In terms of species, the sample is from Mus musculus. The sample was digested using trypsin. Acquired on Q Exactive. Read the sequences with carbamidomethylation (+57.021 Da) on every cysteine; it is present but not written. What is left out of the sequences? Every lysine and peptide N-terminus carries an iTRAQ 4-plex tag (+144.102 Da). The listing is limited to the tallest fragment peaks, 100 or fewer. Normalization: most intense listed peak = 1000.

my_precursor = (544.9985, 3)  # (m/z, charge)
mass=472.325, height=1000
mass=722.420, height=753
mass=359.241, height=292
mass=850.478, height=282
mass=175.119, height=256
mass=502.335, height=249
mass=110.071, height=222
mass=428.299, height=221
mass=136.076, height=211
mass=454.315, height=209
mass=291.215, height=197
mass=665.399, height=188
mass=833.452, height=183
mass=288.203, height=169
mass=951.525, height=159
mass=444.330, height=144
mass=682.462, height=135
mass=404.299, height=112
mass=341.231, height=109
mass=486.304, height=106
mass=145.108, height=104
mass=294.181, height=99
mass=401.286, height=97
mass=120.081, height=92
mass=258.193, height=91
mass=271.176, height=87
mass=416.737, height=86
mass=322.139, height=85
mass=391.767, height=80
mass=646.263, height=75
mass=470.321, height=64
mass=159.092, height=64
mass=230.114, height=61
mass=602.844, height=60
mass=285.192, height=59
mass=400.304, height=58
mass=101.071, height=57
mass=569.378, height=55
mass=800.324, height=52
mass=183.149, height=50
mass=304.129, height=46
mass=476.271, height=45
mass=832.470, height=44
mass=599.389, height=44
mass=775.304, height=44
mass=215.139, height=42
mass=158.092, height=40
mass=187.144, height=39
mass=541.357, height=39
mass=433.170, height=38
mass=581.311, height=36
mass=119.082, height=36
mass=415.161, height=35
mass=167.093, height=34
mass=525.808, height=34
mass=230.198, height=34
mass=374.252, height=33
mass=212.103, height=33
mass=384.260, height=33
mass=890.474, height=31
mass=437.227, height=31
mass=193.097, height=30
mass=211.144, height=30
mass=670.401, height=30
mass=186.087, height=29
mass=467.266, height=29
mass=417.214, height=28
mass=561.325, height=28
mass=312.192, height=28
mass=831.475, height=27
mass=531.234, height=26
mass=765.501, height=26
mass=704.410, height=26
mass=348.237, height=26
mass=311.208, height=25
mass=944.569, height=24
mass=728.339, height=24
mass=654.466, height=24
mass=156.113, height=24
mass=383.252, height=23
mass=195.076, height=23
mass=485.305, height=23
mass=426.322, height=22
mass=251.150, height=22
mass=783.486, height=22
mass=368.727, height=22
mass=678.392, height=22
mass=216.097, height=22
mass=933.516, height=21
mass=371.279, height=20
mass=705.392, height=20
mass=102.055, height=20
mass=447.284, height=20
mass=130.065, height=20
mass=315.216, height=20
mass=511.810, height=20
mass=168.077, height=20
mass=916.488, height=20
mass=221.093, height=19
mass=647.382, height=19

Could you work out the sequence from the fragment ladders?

Precursor m/z = 544.9985, charge = 3+, neutral mass = 1631.974 Da.

y ladder (C-terminus first), start = water + proton (19.018):
y1 175.119: +156.101 = R
y2 288.203: +113.084 = L/I
y3 401.286: +113.083 = L/I
y4 502.335: +101.049 = T
y5 665.399: +163.064 = Y
y6 722.420: +57.021 = G
y7 850.478: +128.058 = Q
y8 951.525: +101.047 = T
Interval from the last y ion to the full peptide (MH+): 681.46 = a stretch that the mass alone does not identify

Start at 1.007 (a proton) and follow the b series from the N-terminus:
b1 258.193: +257.186 = L/I with the terminal +144.10
b2 359.241: +101.048 = T
b3 472.325: +113.084 = L/I
b4 569.378: +97.053 = P
b5 682.462: +113.084 = L/I

Match = ITIPLTQGYTILR, mass (calc.) = 1631.973 Da. The ladders do not distinguish L from I.

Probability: 0.99
Peak annotations: b3 at 472.325, y6 at 722.420, b2 at 359.241, y7 at 850.478, y1 at 175.119, y4 at 502.335, imm Y at 136.076, b3-18 at 454.315, y5 at 665.399, y7-17 at 833.452, y2 at 288.203, y8 at 951.525, a3 at 444.330, b5 at 682.462, b2-18 at 341.231, intact tag at 145.108, int. TIP-18 at 294.181, y3 at 401.286, b1 at 258.193, y2-17 at 271.176, y7-18^2 at 416.737, int. GYT at 322.139, int. TQ at 230.114, imm Q at 101.071, b4 at 569.378, int. IP-28 at 183.149, int. GYT-18 at 304.129, y8^2 at 476.271, y7-18 at 832.470, int. TI at 215.139, y1-17 at 158.092, int. TI-28 at 187.144, a1 at 230.198, int. TQ-18 at 212.103, y3-17 at 384.260, int. GY-28 at 193.097, int. IP at 211.144, int. QG at 186.087, y8-18^2 at 467.266, int. TIP at 312.192, b6-18 at 765.501, y6-18 at 704.410, a5 at 654.466, y4-17 at 485.305, y8-18 at 933.516, y6-17 at 705.392, int. GY at 221.093, y5-18 at 647.382